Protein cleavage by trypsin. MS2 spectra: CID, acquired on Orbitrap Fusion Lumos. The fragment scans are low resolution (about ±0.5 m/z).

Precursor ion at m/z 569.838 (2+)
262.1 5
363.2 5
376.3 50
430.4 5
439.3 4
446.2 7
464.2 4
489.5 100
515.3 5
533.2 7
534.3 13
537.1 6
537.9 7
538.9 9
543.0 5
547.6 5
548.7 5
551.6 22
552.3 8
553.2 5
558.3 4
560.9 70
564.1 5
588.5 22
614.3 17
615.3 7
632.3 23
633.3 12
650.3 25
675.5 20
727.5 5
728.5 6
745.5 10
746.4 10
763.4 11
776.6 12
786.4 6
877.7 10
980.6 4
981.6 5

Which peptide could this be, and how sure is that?
FNTTSVIK(tmt) (confidence 99%)

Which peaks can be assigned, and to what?
y1 = 376.3 | y2 = 489.5 | y3 = 588.5 | y4 = 675.5 | y5 = 776.6 | y6 = 877.7 | y6^2+ = 439.3 | b2 = 262.1 | b3 = 363.2 | b4 = 464.2 | b6 = 650.3 | b7 = 763.4 | b4-18 = 446.2 | b5-18 = 533.2 | b5-17 = 534.3 | b6-18 = 632.3 | b7-18 = 745.5 | b7-17 = 746.4 | prec-18^2+ = 560.9

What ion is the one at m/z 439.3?
Ion y6^2+ is the peak at m/z 439.3: the last 6 residues (TTSVIK), charge 2+.

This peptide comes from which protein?
116 kDa U5 small nuclear ribonucleoprotein component (EFTUD2, Q15029), residues 582 to 589.

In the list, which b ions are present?
b2, b3, b4, b6 and b7.